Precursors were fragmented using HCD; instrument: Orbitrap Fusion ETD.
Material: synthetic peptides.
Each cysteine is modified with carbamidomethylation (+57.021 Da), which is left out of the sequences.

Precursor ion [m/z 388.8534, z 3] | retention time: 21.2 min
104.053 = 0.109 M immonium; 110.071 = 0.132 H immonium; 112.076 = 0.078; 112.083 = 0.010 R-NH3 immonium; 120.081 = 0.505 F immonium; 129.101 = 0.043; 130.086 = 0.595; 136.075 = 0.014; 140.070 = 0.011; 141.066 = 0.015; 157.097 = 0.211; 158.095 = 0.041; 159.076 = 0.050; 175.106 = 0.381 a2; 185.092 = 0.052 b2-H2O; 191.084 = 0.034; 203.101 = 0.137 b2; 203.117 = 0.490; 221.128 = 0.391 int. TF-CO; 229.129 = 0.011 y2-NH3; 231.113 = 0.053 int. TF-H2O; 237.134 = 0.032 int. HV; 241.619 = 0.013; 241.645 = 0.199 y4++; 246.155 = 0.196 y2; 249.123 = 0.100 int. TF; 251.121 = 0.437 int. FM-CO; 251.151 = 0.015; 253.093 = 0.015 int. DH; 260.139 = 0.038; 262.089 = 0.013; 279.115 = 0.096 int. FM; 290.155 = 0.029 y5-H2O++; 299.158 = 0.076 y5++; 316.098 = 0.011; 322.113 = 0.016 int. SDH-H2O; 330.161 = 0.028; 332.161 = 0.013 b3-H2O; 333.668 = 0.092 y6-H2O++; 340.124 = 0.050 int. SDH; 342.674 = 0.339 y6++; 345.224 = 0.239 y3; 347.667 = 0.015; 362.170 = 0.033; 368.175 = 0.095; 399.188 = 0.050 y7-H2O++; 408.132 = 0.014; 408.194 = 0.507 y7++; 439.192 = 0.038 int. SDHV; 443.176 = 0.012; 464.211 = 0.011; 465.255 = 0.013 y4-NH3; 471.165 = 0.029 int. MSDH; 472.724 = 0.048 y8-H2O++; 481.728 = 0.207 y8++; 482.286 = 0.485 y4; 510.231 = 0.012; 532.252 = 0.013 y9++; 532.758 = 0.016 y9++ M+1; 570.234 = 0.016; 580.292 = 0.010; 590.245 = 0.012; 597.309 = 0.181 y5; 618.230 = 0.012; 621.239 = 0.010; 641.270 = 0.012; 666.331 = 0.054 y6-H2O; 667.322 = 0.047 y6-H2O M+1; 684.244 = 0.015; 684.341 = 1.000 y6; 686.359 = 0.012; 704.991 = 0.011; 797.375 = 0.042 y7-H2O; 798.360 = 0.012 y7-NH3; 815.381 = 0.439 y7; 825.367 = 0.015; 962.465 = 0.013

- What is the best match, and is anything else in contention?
  TTFMSDHVAR
ID confidence: 99%

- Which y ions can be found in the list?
  y2, y3, y4, y5, y6, y7, y8 and y9.

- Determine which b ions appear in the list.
  b2.